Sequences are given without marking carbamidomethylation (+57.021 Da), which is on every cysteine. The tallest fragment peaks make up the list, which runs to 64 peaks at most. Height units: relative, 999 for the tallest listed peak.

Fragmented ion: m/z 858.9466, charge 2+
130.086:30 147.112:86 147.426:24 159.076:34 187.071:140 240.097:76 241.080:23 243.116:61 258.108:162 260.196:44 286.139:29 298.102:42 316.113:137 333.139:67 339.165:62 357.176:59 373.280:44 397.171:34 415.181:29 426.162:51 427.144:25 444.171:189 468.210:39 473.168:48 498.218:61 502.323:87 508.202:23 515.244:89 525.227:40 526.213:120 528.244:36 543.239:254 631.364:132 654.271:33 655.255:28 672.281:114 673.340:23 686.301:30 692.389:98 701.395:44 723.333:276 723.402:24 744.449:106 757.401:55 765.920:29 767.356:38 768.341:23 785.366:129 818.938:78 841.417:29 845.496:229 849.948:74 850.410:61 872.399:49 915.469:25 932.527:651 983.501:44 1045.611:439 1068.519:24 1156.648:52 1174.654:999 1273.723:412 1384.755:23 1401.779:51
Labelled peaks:
y1 147.112
y2 260.196
y3 373.280
y4 502.323
y5 631.364
y6 744.449
y7 845.496
y8 932.527
y9 1045.611
y10 1174.654
y11 1273.723
y12 1401.779
y12^2 701.395
y13^2 765.920
b2 187.071
b3 316.113
b4 444.171
b5 543.239
b6 672.281
b7 785.366
b8 872.399
y1-NH3 130.086
y10-H2O 1156.648
y12-NH3 1384.755
y12-H2O^2 692.389
y13-NH3^2 757.401
b3-H2O 298.102
b4-H2O 426.162
b4-NH3 427.144
b5-H2O 525.227
b5-NH3 526.213
b6-H2O 654.271
b6-NH3 655.255
b7-H2O 767.356
b7-NH3 768.341
b10-H2O 1068.519
a2 159.076
a5 515.244
prec-H2O^2 849.948
int(EQ-H2O) 240.097
int(EQ) 258.108
int(EQV-H2O) 339.165
int(EQV) 357.176
Peptide: GEEQVELSTIEELIK (confident, 99%)
PTMs: none
Matched intensity: 84%

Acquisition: Experimental condition: run type: standard. Fragmentation | HCD. No biological sample was used; the peptides were synthesised.